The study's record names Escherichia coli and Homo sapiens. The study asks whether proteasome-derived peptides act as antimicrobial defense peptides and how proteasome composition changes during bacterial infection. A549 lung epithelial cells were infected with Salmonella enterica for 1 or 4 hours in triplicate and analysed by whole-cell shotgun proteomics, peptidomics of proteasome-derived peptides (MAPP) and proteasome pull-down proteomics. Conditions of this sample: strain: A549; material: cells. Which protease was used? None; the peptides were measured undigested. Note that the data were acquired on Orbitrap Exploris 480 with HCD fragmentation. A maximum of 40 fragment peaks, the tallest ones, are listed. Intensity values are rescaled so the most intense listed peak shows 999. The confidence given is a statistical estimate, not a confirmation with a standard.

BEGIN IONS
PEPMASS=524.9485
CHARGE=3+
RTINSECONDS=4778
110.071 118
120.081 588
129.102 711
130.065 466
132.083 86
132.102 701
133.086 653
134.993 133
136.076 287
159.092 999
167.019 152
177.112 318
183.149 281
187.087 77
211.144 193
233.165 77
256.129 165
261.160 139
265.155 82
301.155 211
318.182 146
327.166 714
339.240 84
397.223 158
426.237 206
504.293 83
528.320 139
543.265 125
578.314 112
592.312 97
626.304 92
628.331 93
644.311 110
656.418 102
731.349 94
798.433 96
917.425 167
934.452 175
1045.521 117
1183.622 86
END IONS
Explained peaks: 132.102 -> y(1) +L, 318.182 -> y(2) +W, 528.320 -> y(4) +PL, 656.418 -> y(5) +K, 543.265 -> b(5), 644.311 -> b(6) +T, 731.349 -> b(7) +S, 917.425 -> b(8) +W, 1045.521 -> b(9) +K, 628.331 -> b(11)++ +PL, 626.304 -> b(6)-H2O, 339.240 -> int(KPL), 397.223 -> int(PLW), 159.092 -> W immonium
Top candidate: KNGGWTSWKPLWL [99%]
Theoretical neutral mass: 1571.8249 Da
Intensity explained: 33%
Organism: Homo sapiens
Measured neutral mass: 1571.824 Da
Stretches of unproven order: K1-W5, P10-L11